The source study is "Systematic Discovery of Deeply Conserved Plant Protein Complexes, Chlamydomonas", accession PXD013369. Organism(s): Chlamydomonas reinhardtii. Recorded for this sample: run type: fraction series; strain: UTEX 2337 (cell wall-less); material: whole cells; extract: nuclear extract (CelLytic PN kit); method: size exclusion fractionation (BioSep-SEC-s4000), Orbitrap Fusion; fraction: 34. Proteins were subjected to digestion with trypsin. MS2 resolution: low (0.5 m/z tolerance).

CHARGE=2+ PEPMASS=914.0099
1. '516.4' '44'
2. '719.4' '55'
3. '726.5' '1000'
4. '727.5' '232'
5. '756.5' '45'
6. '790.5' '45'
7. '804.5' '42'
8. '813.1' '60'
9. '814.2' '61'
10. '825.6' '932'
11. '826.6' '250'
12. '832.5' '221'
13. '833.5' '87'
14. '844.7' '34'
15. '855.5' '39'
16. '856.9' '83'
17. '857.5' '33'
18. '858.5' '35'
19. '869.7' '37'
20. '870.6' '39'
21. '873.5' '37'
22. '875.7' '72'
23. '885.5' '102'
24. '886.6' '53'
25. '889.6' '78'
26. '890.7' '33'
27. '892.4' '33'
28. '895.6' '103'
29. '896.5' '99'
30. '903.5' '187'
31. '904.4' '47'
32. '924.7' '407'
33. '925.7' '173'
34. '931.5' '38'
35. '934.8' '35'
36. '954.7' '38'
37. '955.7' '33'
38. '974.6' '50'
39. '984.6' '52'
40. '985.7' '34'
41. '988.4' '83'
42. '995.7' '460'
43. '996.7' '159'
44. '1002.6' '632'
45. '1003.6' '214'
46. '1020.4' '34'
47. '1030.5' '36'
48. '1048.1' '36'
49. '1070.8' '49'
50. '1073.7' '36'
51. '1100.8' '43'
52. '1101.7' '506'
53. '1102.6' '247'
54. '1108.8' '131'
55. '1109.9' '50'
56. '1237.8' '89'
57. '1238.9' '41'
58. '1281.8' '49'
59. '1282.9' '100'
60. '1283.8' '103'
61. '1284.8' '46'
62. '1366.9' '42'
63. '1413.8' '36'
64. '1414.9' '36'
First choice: FAELEELAVVPILQAGK
Certainty: confident, 99%
Modifications: none
Precursor mass error: -7.5 ppm
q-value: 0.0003
From protein: 50S ribosomal protein L31 (CHLRE_08g365400v5, A8J3Z3)
Location: 99-115
Protein's organism: Chlamydomonas reinhardtii
Observed mass: 1826.005 Da
Order not fixed by the main ion series: F1-L4, P11-I12, L13-K17
Interpreted peaks:
516.4 → y5+
719.4 → b6+
726.5 → y7+
727.5 → y7+ isotope
804.5 → a7+
825.6 → y8+
826.6 → y8+ isotope
832.5 → b7+
833.5 → b7+ isotope
885.5 → b8-H2O+
886.6 → b8-H2O+ isotope
903.5 → b8+
904.4 → b8+ isotope
924.7 → y9+
925.7 → y9+ isotope
974.6 → a9+
984.6 → b9-H2O+
985.7 → b9-H2O+ isotope
995.7 → y10+
996.7 → y10+ isotope
1002.6 → b9+
1003.6 → b9+ isotope
1101.7 → b10+
1102.6 → b10+ isotope
1108.8 → y11+
1109.9 → y11+ isotope
1237.8 → y12+
1238.9 → y12+ isotope
1283.8 → a12+
1366.9 → y13+